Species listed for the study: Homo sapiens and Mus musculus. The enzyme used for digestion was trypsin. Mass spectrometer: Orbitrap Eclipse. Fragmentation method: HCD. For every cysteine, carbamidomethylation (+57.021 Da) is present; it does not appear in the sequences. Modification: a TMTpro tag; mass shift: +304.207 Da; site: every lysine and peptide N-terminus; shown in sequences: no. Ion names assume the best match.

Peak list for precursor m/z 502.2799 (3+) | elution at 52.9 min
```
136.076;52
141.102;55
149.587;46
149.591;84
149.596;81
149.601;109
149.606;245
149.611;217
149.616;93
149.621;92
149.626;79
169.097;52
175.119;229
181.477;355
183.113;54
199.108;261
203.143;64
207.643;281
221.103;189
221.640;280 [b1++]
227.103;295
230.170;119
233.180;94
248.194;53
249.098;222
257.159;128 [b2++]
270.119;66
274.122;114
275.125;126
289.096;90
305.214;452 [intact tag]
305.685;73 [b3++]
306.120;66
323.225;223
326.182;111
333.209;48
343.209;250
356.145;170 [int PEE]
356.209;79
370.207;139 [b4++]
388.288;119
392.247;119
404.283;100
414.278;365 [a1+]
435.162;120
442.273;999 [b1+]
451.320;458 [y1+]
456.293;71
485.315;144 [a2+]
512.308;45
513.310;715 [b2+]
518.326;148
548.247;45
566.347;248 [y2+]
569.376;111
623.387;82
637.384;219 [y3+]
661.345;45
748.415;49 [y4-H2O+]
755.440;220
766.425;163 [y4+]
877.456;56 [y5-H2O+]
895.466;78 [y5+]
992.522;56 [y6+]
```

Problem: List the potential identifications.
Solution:
  HAPEEADK, 0.99

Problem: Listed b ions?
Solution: b1, b2, b3 and b4.

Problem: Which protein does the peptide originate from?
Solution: E3 ubiquitin-protein ligase HUWE1 (HUWE1, Q7Z6Z7, Homo sapiens), residues 1957 to 1964 (other genes whose proteins hold it: 1).